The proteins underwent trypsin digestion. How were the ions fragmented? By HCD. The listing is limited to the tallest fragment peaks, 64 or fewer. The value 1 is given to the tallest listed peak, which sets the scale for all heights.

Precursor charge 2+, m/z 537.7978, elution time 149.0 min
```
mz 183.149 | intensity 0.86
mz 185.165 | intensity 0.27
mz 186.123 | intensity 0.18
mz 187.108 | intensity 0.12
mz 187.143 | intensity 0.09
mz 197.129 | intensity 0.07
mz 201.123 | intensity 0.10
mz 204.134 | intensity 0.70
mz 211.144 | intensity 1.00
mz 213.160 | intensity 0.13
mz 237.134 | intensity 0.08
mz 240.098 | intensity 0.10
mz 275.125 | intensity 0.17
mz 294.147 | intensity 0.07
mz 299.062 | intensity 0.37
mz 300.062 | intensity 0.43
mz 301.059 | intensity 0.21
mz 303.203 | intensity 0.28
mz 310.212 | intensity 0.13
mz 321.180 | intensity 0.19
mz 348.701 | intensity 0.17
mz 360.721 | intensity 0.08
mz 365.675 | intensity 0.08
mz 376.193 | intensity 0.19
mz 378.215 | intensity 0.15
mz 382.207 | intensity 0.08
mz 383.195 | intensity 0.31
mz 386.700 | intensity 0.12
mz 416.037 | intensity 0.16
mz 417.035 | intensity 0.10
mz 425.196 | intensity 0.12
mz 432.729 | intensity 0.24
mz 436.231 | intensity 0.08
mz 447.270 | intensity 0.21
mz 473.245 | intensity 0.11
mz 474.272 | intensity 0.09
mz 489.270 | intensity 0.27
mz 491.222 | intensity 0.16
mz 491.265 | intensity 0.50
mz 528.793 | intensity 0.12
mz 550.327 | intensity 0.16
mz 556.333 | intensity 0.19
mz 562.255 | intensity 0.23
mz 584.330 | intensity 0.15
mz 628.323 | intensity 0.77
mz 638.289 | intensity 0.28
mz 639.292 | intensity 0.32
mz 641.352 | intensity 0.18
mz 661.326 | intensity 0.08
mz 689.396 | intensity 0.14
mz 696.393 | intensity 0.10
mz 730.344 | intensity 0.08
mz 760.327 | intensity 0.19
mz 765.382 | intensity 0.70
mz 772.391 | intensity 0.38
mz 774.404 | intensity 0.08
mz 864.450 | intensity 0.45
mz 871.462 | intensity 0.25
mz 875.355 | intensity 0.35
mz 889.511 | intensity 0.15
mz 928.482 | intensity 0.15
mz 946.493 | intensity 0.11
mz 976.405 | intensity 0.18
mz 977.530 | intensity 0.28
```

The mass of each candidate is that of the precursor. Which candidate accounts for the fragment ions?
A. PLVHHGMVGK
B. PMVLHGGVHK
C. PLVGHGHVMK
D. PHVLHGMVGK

Choice A (PLVHHGMVGK).

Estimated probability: 0.99
Peak identities: 183.149 [a2], 185.165 [internal-LV-CO], 186.123 [y2-H2O], 187.108 [y2-NH3], 204.134 [y2], 211.144 [b2], 213.160 [internal-LV], 237.134 [internal-VH], 275.125 [internal-HH], 303.203 [y3], 310.212 [b3], 321.180 [b6²⁺], 383.195 [y7²⁺], 386.700 [b7²⁺], 425.196 [internal-HGMV], 432.729 [y8²⁺], 436.231 [b8²⁺], 447.270 [b4], 489.270 [y9²⁺], 491.265 [y5], 528.793 [precursor-H2O²⁺], 556.333 [a5], 584.330 [b5], 628.323 [y6], 641.352 [b6], 765.382 [y7], 772.391 [b7], 864.450 [y8], 871.462 [b8], 928.482 [b9], 977.530 [y9]